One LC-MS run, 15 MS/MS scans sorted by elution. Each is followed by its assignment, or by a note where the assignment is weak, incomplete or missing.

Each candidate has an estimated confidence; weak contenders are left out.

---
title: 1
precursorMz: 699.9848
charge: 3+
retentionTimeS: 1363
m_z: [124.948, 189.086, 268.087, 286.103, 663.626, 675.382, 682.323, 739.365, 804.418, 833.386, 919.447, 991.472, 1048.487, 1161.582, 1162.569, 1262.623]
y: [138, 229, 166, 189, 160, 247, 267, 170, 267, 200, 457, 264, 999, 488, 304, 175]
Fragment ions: 189.086: a2; 286.103: b3-H2O; 675.382: y5; 739.365: y12++; 804.418: y6; 833.386: y14++; 919.447: y7; 1048.487: y8; 1161.582: y9; 1262.623: y10
Putative peptide: ESSESTNTTIEDEDTK[Carbamidomethyl]VR
Chance of being right: 25%
Close rivals: ESSESTNTTIEDED[Carbamidomethyl]TKVR, probability 15%
Localization is not certain.

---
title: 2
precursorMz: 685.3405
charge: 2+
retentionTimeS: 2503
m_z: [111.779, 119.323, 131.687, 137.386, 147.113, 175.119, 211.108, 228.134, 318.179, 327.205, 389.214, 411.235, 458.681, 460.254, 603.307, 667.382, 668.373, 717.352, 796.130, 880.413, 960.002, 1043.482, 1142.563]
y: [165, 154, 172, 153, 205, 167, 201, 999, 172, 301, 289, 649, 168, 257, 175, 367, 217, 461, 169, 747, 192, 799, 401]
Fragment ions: 147.113: y1; 211.108: b2-NH3; 228.134: b2; 318.179: y3; 327.205: b3; 389.214: y4; 460.254: y5; 603.307: y6; 717.352: y7; 880.413: y8; 1043.482: y9; 1142.563: y10
Putative peptide: INVYYNE[Methyl]AAGNK
Chance of being right: 90%
Matched intensity: 66%
Cleavages seen: 9 of 11

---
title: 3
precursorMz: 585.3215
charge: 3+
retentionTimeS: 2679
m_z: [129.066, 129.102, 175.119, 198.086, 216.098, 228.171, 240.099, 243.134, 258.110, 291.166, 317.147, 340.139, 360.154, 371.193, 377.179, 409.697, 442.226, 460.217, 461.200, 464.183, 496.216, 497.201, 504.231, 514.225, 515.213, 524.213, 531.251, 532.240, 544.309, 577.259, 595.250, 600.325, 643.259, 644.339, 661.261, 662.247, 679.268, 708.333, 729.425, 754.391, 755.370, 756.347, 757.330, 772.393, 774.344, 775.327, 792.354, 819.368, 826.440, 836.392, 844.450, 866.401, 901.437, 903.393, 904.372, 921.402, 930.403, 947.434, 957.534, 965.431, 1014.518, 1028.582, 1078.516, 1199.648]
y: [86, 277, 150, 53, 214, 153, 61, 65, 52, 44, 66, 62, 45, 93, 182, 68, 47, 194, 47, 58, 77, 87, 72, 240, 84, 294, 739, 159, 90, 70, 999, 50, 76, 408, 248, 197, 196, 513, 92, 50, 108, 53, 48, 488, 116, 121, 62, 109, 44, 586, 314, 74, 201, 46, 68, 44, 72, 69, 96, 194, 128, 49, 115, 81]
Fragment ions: 129.102: a1; 228.171: a2; 291.166: y3; 371.193: b3; 442.226: b4; 544.309: y6; 600.325: y13++; 729.425: y8; 826.440: y9-H2O; 844.450: y9; 957.534: y10; 1028.582: y11; 1199.648: y13
Putative peptide: [Carbamidomethyl]-VVDALGNAIDGKGPVGSK
Chance of being right: 30%
Close rivals: VVD[Carbamidomethyl]ALGNAIDGKGPVGSK, probability 10%
Localization is not certain.

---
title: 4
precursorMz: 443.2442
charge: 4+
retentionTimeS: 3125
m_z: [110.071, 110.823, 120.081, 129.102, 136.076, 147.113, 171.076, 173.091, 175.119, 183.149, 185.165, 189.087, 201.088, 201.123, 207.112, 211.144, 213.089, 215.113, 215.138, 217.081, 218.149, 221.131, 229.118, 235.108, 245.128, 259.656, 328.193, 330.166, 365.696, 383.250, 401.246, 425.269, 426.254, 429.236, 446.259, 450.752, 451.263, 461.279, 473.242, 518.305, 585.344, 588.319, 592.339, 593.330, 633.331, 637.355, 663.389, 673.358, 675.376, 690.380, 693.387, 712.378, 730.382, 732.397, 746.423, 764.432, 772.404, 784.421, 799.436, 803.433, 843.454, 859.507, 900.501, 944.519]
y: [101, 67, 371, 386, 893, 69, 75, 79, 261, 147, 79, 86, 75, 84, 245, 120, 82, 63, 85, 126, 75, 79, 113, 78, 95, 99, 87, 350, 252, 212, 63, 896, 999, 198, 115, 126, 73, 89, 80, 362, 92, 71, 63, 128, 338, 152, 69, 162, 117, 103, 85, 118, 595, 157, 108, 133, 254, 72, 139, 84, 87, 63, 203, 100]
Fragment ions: 110.071: imm. H; 136.076: imm. Y; 175.119: y1; 207.112: a2; 235.108: b2; 259.656: y4++; 365.696: y6++; 451.263: VHLT internal; 461.279: y3; 518.305: y4; 633.331: y5; 712.378: y6-H2O; 730.382: y6; 944.519: y8
Putative peptide: YAEIVHLTLPDGTK[Carbamidomethyl]R
Chance of being right: 70%

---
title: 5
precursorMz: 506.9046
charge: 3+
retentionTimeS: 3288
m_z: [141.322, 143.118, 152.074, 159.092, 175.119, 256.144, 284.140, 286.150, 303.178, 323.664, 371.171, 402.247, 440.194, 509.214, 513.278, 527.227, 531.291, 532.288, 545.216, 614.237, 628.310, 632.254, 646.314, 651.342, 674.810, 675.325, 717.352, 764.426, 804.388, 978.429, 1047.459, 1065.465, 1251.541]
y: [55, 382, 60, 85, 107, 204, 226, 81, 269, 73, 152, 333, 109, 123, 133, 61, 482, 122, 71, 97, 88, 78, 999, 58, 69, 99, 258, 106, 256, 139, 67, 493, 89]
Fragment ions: 143.118: a2; 159.092: imm. W; 175.119: y1; 256.144: PW-CO internal; 284.140: PW internal; 286.150: y2-NH3; 303.178: y2; 323.664: y5++; 371.171: PWS internal; 402.247: y3; 513.278: y4-H2O; 531.291: y4; 545.216: PWSC[Propionamide] internal; 628.310: y5-H2O; 632.254: PWSC[Propionamide]S internal; 646.314: y5; 674.810: y11++; 717.352: y6; 804.388: y7; 978.429: y8; 1047.459: y9-H2O; 1065.465: y9; 1251.541: y10
Putative peptide: GLPWSC[Propionamide]SADEVQR
Chance of being right: 90%
Matched intensity: 85%
Cleavages seen: 11 of 12

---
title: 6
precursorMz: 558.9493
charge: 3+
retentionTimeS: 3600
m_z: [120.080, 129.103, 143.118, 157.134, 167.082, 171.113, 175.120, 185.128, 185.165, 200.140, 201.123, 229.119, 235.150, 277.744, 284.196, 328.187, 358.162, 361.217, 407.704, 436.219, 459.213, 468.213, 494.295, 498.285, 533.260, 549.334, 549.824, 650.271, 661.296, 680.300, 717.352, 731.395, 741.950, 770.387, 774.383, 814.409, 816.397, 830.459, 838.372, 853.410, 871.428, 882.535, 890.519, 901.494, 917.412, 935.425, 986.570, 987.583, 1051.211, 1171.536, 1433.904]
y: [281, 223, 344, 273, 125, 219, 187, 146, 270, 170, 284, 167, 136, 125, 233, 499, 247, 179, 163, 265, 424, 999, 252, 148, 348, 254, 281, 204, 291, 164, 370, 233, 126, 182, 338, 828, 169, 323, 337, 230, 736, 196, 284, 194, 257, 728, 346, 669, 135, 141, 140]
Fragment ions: 143.118: a2; 171.113: b2; 175.120: y1; 284.196: b3; 328.187: LVD internal; 358.162: DLE internal; 361.217: y3; 436.219: y8-CH4SO++; 459.213: y8-H2O++; 468.213: y8++; 498.285: b5; 533.260: y4; 680.300: y5; 717.352: y6-CH4SO; 838.372: y7; 871.428: y8-CH4SO; 917.412: y8-H2O; 935.425: y8
Putative peptide: AVLVDLEPGTM[Oxidation]D[Carbamidomethyl]SVR
Chance of being right: 75%

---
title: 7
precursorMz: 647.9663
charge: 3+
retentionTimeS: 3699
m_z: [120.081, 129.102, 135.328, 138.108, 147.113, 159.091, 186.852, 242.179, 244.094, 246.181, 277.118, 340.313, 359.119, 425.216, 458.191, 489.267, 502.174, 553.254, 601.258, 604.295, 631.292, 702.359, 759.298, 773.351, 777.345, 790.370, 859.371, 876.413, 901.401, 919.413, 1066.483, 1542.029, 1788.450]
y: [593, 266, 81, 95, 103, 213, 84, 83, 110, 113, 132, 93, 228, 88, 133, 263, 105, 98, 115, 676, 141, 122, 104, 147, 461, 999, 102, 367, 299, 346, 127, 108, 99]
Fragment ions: 120.081: imm. F; 129.102: y1-H2O; 147.113: y1; 159.091: imm. W; 244.094: NE internal; 246.181: y2; 277.118: FE internal; 359.119: N[Deamidated]NE internal; 458.191: N[Deamidated]NEV internal; 489.267: y4; 604.295: y5; 773.351: y6-NH3; 777.345: b6; 790.370: y6; 876.413: b7; 901.401: y7-H2O; 919.413: y7; 1066.483: y8
Putative peptide: FKNEEEVFEWN[Deamidated]NEVK
Chance of being right: 90%
Close rivals: FKNEEEVFEWNN[Deamidated]EVK, probability 5%
Localization is not certain.
Matched intensity: 79%
Cleavages seen: 8 of 14

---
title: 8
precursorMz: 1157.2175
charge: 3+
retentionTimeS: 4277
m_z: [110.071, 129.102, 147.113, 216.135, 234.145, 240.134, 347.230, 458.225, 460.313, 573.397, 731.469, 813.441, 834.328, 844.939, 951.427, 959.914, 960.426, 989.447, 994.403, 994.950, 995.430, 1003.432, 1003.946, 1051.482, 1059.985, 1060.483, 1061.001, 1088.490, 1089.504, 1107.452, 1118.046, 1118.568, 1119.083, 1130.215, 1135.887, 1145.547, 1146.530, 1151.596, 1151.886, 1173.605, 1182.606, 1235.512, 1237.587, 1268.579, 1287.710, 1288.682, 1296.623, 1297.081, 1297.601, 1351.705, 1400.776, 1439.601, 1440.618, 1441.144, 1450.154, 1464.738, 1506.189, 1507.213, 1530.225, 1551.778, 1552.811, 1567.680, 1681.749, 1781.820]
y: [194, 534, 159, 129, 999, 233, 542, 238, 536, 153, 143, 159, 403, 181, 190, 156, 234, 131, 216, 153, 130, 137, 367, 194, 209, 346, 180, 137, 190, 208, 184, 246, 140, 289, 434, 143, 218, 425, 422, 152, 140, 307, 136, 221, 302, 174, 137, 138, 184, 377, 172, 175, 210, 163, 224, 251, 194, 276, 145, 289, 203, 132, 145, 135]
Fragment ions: nothing assigned
Putative peptide: not identified

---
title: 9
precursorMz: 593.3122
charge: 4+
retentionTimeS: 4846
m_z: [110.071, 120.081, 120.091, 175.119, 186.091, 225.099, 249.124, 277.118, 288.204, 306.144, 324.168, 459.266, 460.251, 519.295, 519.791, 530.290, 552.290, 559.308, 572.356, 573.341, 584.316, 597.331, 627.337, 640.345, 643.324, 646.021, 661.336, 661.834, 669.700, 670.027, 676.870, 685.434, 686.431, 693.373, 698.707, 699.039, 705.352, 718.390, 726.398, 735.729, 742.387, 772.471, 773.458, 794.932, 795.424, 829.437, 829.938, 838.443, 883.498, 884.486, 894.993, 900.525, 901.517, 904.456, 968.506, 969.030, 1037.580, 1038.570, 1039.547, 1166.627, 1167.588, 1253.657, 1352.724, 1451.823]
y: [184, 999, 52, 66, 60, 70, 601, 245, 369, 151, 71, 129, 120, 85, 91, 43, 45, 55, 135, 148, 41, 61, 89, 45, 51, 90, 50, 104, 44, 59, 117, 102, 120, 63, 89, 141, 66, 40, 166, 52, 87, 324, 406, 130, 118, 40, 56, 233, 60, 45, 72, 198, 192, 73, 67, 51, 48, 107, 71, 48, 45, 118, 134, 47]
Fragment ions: 110.071: imm. H; 120.081: imm. F; 175.119: y1; 225.099: SH internal; 249.124: a2; 277.118: b2; 288.204: y2; 306.144: SAF internal; 324.168: SHV internal; 460.251: y4; 519.791: y9++; 530.290: y14+++; 559.308: y15+++; 573.341: y5; 627.337: y11++; 646.021: y17+++; 669.700: y18+++; 676.870: y12++; 686.431: y6; 698.707: y19+++; 699.039: y19+++ iso1; 726.398: y13++; 773.458: y7; 794.932: y14++; 829.437: y15-H2O++; 829.938: y15-NH3++; 838.443: y15++; 883.498: y8-H2O; 884.486: y8-NH3; 894.993: y16++; 901.517: y8; 1038.570: y9; 1166.627: y10; 1253.657: y11; 1352.724: y12; 1451.823: y13
Putative peptide: FESAFLSHVVSQHQSLLGN[Deamidated]IR
Chance of being right: 98%
Matched intensity: 71%
Cleavages seen: 18 of 20

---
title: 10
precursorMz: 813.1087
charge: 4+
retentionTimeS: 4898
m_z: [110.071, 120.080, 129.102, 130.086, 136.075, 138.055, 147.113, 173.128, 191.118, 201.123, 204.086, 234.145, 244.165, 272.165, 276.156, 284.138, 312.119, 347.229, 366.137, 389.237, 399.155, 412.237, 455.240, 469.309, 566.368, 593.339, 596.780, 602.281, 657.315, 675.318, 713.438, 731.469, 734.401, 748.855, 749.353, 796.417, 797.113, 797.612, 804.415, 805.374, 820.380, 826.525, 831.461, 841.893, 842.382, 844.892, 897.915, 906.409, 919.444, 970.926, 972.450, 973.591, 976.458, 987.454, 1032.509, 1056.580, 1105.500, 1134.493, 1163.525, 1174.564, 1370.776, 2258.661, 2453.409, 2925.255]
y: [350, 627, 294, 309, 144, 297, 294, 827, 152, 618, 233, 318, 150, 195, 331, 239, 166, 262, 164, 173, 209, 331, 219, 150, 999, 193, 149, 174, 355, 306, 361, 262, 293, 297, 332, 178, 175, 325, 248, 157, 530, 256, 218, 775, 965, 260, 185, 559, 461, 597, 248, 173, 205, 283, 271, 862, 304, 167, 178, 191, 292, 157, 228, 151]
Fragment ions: 110.071: imm. H; 120.080: imm. F; 129.102: y1-H2O; 130.086: y1-NH3; 136.075: imm. Y; 147.113: y1; 191.118: a2; 276.156: y2; 389.237: y3; 455.240: b4; 657.315: b5; 675.318: y12++; 748.855: y13++; 749.353: y13++ iso1; 797.113: parent-CH4SO++++; 820.380: b6; 841.893: y15++; 906.409: y8; 919.444: b7; 970.926: y17++; 976.458: b8; 1105.500: b9
Putative peptide: AFVHW[Oxidation]YVGEGM[Oxidation]EEGEFSEAREDMAALEK
Chance of being right: 75%

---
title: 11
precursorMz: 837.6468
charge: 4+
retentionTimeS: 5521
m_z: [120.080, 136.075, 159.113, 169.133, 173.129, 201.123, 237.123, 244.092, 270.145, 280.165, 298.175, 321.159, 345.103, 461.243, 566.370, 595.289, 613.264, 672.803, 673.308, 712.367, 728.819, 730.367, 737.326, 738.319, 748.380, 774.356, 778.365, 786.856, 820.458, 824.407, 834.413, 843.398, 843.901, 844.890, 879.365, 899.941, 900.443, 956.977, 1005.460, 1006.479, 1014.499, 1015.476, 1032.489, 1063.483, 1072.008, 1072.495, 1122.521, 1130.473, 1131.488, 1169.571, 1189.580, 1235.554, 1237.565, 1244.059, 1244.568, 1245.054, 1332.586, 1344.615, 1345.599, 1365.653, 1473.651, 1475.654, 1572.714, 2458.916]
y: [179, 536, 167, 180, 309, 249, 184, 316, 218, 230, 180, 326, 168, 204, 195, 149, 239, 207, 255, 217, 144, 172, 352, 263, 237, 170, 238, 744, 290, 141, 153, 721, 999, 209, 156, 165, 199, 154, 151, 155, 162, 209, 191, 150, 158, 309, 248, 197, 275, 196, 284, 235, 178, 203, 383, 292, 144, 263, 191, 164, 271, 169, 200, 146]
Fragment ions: 136.075: imm. Y; 173.129: a2; 201.123: b2; 244.092: DQ internal; 270.145: b3-H2O; 280.165: PVT-H2O internal; 298.175: PVT internal; 321.159: y2; 345.103: DDN internal; 461.243: PVTY internal; 613.264: y4; 672.803: y10++; 673.308: y10++ iso1; 728.819: y11-NH3++; 730.367: b7-H2O; 737.326: y11++; 748.380: b7; 786.856: y12++; 843.398: y13++; 843.901: y13++ iso1; 879.365: y6; 899.941: y14++; 900.443: y14++ iso1; 956.977: y15++; 1005.460: y16-H2O++; 1063.483: y17-NH3++; 1072.008: y17++; 1122.521: y18++; 1130.473: y8; 1235.554: y20-NH3++; 1244.059: y20++; 1244.568: y20++ iso1; 1344.615: y10; 1473.651: y11; 1572.714: y12
Putative peptide: LSSPVTYIDQTDDNIIVETLNHEHYEC[Propionamide]K
Chance of being right: 65%

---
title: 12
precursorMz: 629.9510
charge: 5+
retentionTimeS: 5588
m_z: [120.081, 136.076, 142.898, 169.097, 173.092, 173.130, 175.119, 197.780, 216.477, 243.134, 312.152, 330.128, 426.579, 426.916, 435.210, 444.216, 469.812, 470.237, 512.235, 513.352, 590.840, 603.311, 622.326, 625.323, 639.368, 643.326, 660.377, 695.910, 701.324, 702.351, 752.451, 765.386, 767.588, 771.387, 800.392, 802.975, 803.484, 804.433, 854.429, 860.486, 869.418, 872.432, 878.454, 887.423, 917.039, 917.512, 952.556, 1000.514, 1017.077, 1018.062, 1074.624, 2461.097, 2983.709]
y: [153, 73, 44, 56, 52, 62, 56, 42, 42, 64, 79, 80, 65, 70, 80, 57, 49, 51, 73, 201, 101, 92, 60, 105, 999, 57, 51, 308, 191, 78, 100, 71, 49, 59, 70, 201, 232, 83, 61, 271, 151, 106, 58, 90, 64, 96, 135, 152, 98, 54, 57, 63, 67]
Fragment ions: 175.119: y1; 243.134: LE internal; 426.579: y11+++; 426.916: y11+++ iso1; 435.210: b9-H2O++; 444.216: b9++; 470.237: RPTD internal; 513.352: y4; 590.840: y10++; 639.368: y11++; 695.910: y12++; 701.324: b7; 752.451: y13++; 771.387: b15++; 800.392: b8; 802.975: y14++; 803.484: y14++ iso1; 860.486: y15++; 869.418: b9-H2O; 878.454: b17++; 887.423: b9; 917.039: y16++; 952.556: y17++; 1000.514: b10; 1017.077: y18++
Putative peptide: [Carbamidomethyl]-KEGNASGVSLLEALDTILPPTRPTDKPLR
Chance of being right: 50%
Close rivals: K[Carbamidomethyl]EGNASGVSLLEALDTILPPTRPTDKPLR, probability 15%
Localization is not certain.

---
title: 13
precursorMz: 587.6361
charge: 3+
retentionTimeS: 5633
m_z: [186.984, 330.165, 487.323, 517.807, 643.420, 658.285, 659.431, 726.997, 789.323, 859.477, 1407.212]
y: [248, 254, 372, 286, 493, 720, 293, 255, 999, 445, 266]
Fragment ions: 330.165: IES internal; 487.323: y4; 643.420: y6; 658.285: b5; 789.323: b6; 859.477: y8
Putative peptide: DLYHEMIESGVINLK
Chance of being right: 90%
Matched intensity: 71%
Cleavages seen: 5 of 14

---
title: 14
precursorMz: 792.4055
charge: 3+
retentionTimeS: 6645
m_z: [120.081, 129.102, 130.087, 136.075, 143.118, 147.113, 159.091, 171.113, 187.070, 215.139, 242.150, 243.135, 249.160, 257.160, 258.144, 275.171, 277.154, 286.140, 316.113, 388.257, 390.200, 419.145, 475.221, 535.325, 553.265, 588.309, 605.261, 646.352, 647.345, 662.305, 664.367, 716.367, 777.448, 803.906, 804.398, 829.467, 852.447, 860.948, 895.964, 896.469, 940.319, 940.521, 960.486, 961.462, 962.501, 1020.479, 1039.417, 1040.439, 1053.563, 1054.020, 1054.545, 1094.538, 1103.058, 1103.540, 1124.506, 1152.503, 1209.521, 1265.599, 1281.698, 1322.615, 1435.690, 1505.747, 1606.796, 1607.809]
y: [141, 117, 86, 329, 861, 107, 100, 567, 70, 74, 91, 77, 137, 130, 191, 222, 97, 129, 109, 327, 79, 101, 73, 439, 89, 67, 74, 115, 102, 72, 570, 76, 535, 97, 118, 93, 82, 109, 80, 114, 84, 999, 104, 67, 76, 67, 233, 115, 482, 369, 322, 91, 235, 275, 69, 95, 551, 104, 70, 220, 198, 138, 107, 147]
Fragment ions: 120.081: imm. F; 129.102: y1-H2O; 130.087: y1-NH3; 136.075: imm. Y; 143.118: a2; 147.113: y1; 171.113: b2; 187.070: GE internal; 215.139: LT internal; 242.150: LQ internal; 243.135: LE internal; 249.160: LY-CO internal; 257.160: y2-H2O; 258.144: y2-NH3; 275.171: y2; 277.154: LY internal; 286.140: VGE internal; 316.113: GEE internal; 388.257: y3; 390.200: LEF internal; 535.325: y4; 553.265: YLEF internal; 646.352: y5-H2O; 647.345: y5-NH3; 664.367: y5; 777.448: y6; 803.906: y13++; 852.447: b9-H2O; 895.964: y15++; 896.469: y15++ iso1; 940.521: y7; 960.486: y16++; 1094.538: y19-NH3++; 1103.058: y19++; 1209.521: b12; 1281.698: y10; 1322.615: b13; 1435.690: b14; 1505.747: y12; 1606.796: y13; 1607.809: y13 iso1
Putative peptide: AVVGEEALTSDDLLYLEFLQK, carrying a sodium ion in place of a proton (+21.982 Da) at an undetermined site
Chance of being right: 90%

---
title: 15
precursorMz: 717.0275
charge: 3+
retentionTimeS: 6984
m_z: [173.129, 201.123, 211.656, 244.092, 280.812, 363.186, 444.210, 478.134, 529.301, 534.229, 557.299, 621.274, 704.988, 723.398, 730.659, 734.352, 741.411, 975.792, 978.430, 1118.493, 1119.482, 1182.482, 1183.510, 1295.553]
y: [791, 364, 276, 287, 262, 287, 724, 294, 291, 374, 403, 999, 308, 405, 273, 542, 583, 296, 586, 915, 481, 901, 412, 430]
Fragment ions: 173.129: a2; 201.123: b2; 244.092: QD internal; 444.210: b4; 529.301: a5; 557.299: b5; 621.274: y5; 723.398: b7-H2O; 734.352: y6; 741.411: b7; 978.430: y8; 1182.482: y10; 1295.553: y11
Putative peptide: SLQDIIAILGM[Oxidation]DELSEED[Methyl]K
Chance of being right: 35%
Close rivals: SLQDIIAILGM[Oxidation]DELSE[Methyl]EDK, probability 25%; SLQDIIAILGM[Oxidation]DELSEE[Methyl]DK, probability 25%
Localization is not certain.

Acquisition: Biological source: Rattus norvegicus. Digestion was done with trypsin. Which instrument and fragmentation? Orbitrap Exploris 480 and HCD.